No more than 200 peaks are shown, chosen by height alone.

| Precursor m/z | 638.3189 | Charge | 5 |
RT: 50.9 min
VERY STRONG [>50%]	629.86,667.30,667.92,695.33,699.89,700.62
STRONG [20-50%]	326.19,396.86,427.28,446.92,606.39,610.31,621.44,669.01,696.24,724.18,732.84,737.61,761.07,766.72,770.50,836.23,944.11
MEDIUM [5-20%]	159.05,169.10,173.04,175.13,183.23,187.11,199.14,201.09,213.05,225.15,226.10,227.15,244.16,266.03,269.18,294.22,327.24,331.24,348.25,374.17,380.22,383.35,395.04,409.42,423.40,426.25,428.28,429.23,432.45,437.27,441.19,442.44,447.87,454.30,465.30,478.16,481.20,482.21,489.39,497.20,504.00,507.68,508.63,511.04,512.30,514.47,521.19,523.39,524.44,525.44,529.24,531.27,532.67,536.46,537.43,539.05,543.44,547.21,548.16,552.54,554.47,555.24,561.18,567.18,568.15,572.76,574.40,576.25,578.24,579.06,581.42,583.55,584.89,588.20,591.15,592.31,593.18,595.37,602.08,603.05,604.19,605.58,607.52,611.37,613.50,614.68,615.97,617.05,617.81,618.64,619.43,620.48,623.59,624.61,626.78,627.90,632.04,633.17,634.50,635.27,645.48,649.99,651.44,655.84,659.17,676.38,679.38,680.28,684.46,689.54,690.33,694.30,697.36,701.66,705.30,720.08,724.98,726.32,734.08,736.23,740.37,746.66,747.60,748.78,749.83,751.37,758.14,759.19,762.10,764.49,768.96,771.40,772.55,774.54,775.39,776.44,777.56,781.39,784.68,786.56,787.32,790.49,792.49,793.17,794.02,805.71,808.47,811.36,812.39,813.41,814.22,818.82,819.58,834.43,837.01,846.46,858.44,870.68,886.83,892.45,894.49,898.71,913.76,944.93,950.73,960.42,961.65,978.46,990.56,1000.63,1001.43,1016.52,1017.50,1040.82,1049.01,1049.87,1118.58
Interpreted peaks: 175.13 -> y1, 427.28 -> b3, 428.28 -> b3 isotope, 537.43 -> y5, 629.86 -> y19³⁺, 695.33 -> b6, 696.24 -> b6 isotope, 699.89 -> y21³⁺, 724.18 -> y15²⁺, 764.49 -> y7, 792.49 -> b7 or y16²⁺, 836.23 -> y17²⁺, 886.83 -> y18²⁺, 944.11 -> y19²⁺, 978.46 -> b9, 1000.63 -> y20²⁺
Possible sequences:
  C(+57.02)EHPGNPVSLPLDTSHLPTAGDGAARPAPPR	secure, 99%
Elemental formula: C136H215N43O44S | Monoisotopic mass: 3186.5629 Da | Mass error: -1.5 ppm | Explained intensity: 17% | Cleavages seen: 12 of 30 | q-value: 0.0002 | From protein: Death-inducer obliterator 1 (Dido1, Q8C9B9) | Neutral mass: 3186.558 Da | Stretches of unproven order: C1-H3, P4-N6, P7-S9, S15-H16, L17-A24, A25-R26, P27-P30

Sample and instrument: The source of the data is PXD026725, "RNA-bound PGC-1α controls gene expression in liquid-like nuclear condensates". Taxonomy: Mus musculus. The study asks how the C-terminal domain of the transcriptional coactivator PGC-1α binds RNA and assembles protein complexes in muscle cells. Recombinant His-tagged PGC-1α CTD was used to pull down interacting proteins from C2C12 myotube nuclear extracts, with or without RNase treatment, against no-bait controls; TMT proteomics was also performed. Digestion enzyme: trypsin. Fragment tolerance: 0.5 m/z.